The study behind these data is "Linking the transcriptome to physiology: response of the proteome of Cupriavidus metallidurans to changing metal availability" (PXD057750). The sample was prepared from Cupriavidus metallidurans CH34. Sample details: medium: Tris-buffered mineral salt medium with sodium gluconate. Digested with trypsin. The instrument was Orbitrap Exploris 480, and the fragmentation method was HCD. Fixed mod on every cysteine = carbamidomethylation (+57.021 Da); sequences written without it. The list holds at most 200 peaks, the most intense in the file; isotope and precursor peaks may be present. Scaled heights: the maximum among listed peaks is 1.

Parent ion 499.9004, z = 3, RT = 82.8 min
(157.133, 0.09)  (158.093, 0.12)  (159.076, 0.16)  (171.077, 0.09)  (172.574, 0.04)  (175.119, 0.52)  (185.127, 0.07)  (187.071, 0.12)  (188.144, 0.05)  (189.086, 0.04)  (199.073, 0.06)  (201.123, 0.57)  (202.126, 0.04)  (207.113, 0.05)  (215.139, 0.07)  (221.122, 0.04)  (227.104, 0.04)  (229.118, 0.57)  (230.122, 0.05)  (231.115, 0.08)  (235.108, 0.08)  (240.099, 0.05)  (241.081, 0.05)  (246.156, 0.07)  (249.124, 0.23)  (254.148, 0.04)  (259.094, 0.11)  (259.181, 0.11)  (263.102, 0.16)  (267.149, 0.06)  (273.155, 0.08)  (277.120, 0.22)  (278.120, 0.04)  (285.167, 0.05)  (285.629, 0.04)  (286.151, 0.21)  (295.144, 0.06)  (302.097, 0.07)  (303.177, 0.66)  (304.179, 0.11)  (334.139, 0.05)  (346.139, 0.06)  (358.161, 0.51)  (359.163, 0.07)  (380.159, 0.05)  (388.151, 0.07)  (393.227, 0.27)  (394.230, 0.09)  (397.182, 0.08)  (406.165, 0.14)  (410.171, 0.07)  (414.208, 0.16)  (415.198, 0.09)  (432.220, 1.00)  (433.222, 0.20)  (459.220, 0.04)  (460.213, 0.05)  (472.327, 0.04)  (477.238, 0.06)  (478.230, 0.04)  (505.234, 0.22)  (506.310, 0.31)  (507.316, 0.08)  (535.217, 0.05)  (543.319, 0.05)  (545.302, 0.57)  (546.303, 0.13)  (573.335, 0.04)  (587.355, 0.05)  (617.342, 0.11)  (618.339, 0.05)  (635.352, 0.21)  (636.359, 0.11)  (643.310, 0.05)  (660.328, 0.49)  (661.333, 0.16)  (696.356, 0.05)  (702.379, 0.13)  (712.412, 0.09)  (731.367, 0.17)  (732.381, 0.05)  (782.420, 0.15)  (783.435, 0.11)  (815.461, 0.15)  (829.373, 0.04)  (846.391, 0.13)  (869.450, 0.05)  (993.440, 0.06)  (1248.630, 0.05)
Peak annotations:
* 175.12 = y1 +R
* 303.18 = y2 +Q
* 432.22 = y3 +E
* 545.30 = y4 +I
* 273.16 = y4²⁺
* 660.33 = y5 +D
* 731.37 = y6 +A
* 846.39 = y7 +D
* 229.12 = b2 +VE
* 358.16 = b3 +E
* 505.23 = b4 +F
* 158.09 = y1-NH3
* 285.17 = y2-H2O
* 286.15 = y2-NH3
* 414.21 = y3-H2O
* 415.20 = y3-NH3
* 643.31 = y5-NH3
* 829.37 = y7-NH3
* 201.12 = a2
* 159.08 = internal DA-CO
* 187.07 = internal DA
* 235.11 = internal FD-CO
* 241.08 = internal EE-H2O
* 249.12 = internal EF-CO
* 259.09 = internal EE
* 263.10 = internal FD
* 267.15 = internal FF-CO
* 277.12 = internal EF
* 295.14 = internal FF
* 302.10 = internal DAD
* 334.14 = internal FDA
* 410.17 = internal FFD
* 202.13 = a2+i
* 230.12 = b2+i
* 304.18 = y2+i
* 359.16 = b3+i
* 433.22 = y3+i
* 546.30 = y4+i
* 661.33 = y5+i
ID: VEEFFDADIEQR
Confidence in the match: secure, 99%
Could also be: none in contention
Mods: none
Calculated monoisotopic mass: 1496.6783 Da
Error: +0.7 ppm
Explained intensity: 68%
Cleavages seen: 10 of 11
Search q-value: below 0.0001
Neutral mass: 1496.679 Da
Residues whose order the peaks leave open: V1-E2
Probably co-isolated: ESFELFAR (2+), giving y2 246.16, y3 393.23, y4 506.31, y5 635.35, y6 782.42, y7 869.45